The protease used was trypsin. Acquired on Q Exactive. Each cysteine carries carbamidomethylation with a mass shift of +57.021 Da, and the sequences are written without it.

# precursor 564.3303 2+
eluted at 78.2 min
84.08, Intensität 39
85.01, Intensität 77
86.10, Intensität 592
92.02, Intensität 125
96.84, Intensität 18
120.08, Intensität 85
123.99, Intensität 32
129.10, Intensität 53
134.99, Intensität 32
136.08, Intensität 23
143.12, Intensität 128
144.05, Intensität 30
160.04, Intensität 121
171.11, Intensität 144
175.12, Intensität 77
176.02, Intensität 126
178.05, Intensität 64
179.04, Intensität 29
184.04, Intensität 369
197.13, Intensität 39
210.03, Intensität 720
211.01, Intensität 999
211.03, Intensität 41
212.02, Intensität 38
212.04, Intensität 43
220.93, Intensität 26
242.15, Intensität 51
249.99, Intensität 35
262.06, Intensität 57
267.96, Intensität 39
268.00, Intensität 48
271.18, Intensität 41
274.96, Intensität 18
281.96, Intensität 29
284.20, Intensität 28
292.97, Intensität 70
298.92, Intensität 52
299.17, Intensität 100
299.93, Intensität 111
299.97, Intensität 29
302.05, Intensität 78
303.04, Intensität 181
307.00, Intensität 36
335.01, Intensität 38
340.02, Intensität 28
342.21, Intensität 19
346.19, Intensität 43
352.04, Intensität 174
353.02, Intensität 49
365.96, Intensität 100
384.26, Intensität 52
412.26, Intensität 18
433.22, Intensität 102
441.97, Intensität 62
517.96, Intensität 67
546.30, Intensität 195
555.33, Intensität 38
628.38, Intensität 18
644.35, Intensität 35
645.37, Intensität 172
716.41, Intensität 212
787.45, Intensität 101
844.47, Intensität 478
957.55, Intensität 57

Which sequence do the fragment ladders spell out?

Neutral precursor mass: 1126.646 Da, from m/z 564.3303 at charge 2+.

From a start of water plus a proton (19.018), the y ions read from the C-terminal end:
y1 175.12: +156.10 = R
y3 346.19: +171.07 = a gap that could be G + N
y4 433.22: +87.03 = S
y5 546.30: +113.08 = L/I
y6 645.37: +99.07 = V
y7 716.41: +71.04 = A
y8 787.45: +71.04 = A
y9 844.47: +57.02 = G
y10 957.55: +113.08 = L/I
Between the last y ion and the whole peptide (MH+): 170.10 = a gap that could be A + V, or G + L/I

The b-ion series, read from the N-terminus, with a start of 1.007 (one proton):
b2 171.11: +170.10 = a gap that could be A + V, or G + L/I
b3 284.20: +113.09 = L/I
b 412.26: +128.06 = a gap that could be Q, or A + G

Putting the steps together: [gap 170.10]LGAAVLS[gap 171.07]R. This is not a full sequence. Mass does not tell L from I, so L stands for either.

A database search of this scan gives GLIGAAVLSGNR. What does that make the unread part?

170.10 = GL (calculated 170.106)
171.07 = GN (calculated 171.064)
The peptide's calculated mass is 1126.646 Da.

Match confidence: 0.99
Fragment assignments: 86.10: L/I immonium, 844.47: y9, 716.41: y7, 546.30: y5, 645.37: y6, 171.11: b2, 143.12: a2, 433.22: y4, 787.45: y8, 299.17: int(GAAV), 175.12: y1, 957.55: y10, 384.26: a5, 242.15: int(IGA), 346.19: y3, 555.33: precursor-H2O++, 284.20: b3, 412.26: b5